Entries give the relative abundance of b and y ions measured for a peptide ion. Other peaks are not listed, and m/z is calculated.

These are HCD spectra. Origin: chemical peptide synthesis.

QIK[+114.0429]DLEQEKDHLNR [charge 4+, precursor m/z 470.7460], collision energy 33
175.119|809 y_1
242.150|80 b_2
270.156|170 y_4²⁺
289.162|470 y_2
327.670|130 y_5²⁺
391.717|300 y_6²⁺
402.246|609 y_3
427.890|160 y_10³⁺
456.238|340 y_7²⁺
466.232|160 y_11³⁺
520.268|450 y_8²⁺
539.305|999 y_4
546.945|80 y_12³⁺
584.789|519 y_9²⁺
641.331|320 y_10²⁺
654.332|629 y_5
698.844|360 y_11²⁺
782.427|200 y_6
876.455|80 y_13²⁺
911.469|130 y_7

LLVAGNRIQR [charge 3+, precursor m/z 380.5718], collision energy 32
175.119|190 y_1
227.175|120 b_2
286.685|10 y_4²⁺
303.178|40 y_2
372.217|80 y_6²⁺
407.736|390 y_7²⁺
416.262|50 y_3
457.270|999 y_8²⁺
513.812|310 y_9²⁺

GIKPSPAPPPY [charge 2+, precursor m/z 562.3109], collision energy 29
171.113|40 b_2
279.134|320 y_2
374.721|170 b_8²⁺
376.187|609 y_3
396.261|70 b_4
423.248|100 b_9²⁺
473.239|999 y_4
651.382|769 b_7
748.435|150 b_8
825.414|180 y_8
845.488|60 b_9
953.509|120 y_9

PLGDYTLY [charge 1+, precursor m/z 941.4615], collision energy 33
182.081|30 y_1
211.144|230 b_2
268.166|210 b_3
295.165|40 y_2
383.193|999 b_4
546.256|230 b_5
647.304|190 b_6
760.388|70 b_7

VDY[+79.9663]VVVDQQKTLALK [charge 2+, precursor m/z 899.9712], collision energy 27
147.113|150 y_1
260.197|260 y_2
331.234|230 y_3
444.318|80 y_4
458.132|729 b_3
545.366|180 y_5
557.201|999 b_4
621.874|60 y_11²⁺
656.269|749 b_5
671.409|70 y_12²⁺
673.461|120 y_6
678.316|70 b_11²⁺
755.338|270 b_6
770.376|140 b_13²⁺
792.923|280 y_13²⁺
801.519|120 y_7
850.437|500 y_14²⁺
870.365|120 b_7
929.578|380 y_8
1044.605|949 y_9
1143.673|789 y_10
1242.742|529 y_11
1341.810|80 y_12
1539.745|110 b_13
1652.829|70 b_14

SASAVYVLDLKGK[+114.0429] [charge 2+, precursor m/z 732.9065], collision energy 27
159.076|60 b_2
246.108|70 b_3
261.156|40 y_1
317.146|310 b_4
318.177|120 y_2
416.214|270 b_5
446.272|150 y_3
525.303|10 y_8²⁺
559.356|180 y_4
574.837|10 y_9²⁺
579.277|170 b_6
610.356|10 y_10²⁺
653.872|30 y_11²⁺
674.383|370 y_5
678.346|130 b_7
787.467|599 y_6
791.430|30 b_8
886.536|509 y_7
906.457|40 b_9
1019.541|20 b_10
1049.599|999 y_8
1148.667|190 y_9
1204.657|20 b_12
1219.704|40 y_10
1306.737|20 y_11

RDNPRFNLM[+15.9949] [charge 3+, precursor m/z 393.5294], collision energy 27
166.053|350 y_1
272.135|80 b_2
279.137|60 y_2
320.170|110 b_5²⁺
386.178|60 b_3
393.180|110 y_3
393.704|80 b_6²⁺
450.725|999 b_7²⁺
507.267|350 b_8²⁺

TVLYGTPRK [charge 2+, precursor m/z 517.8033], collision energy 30
147.113|30 y_1
201.123|849 b_2
314.207|250 b_3
361.203|120 y_6²⁺
400.267|80 y_3
417.745|470 y_7²⁺
467.279|50 y_8²⁺
501.314|60 y_4
558.336|659 y_5
721.399|859 y_6
834.483|999 y_7

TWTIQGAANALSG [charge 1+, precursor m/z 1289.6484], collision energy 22
502.266|70 b_4
630.325|110 b_5
660.331|320 y_8
687.346|90 b_6
758.383|260 b_7
788.390|330 y_9
829.420|310 b_8
901.474|110 y_10
943.463|230 b_9
1002.521|100 y_11
1014.500|999 b_10
1127.584|699 b_11
1214.616|390 b_12

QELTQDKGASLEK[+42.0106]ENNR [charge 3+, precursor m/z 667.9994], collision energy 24
175.119|40 y_1
258.108|260 b_2
289.162|20 y_2
351.680|220 y_5²⁺
371.193|100 b_3
403.205|250 y_3
416.201|140 y_6²⁺
472.743|210 y_7²⁺
516.259|100 y_8²⁺
532.247|480 y_4
644.336|40 y_11²⁺
701.850|250 y_12²⁺
702.353|829 y_5
765.879|370 y_13²⁺
816.403|869 y_14²⁺
831.396|669 y_6
872.945|999 y_15²⁺
937.466|150 y_16²⁺
944.480|160 y_7
971.479|30 b_9
1031.512|140 y_8
1058.511|30 b_10
1159.570|40 y_10
1300.638|170 b_12

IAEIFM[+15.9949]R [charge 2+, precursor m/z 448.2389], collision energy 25
175.119|50 y_1
185.128|629 b_2
291.657|20 y_4²⁺
314.171|240 b_3
322.154|60 y_2
356.178|20 y_5²⁺
391.697|40 y_6²⁺
427.255|20 b_4
469.223|350 y_3
582.307|350 y_4
711.349|999 y_5
782.387|749 y_6

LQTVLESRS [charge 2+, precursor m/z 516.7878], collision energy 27
242.150|380 b_2
343.198|100 b_3
349.183|90 y_3
460.246|30 y_8²⁺
478.226|150 y_4
591.310|340 y_5
690.378|210 y_6
791.426|999 y_7
919.484|40 y_8

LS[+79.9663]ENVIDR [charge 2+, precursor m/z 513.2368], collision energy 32
175.119|989 y_1
281.090|70 b_2
290.146|470 y_2
308.674|50 y_5²⁺
403.230|999 y_3
502.298|569 y_4
616.341|839 y_5
745.384|320 y_6
912.382|100 y_7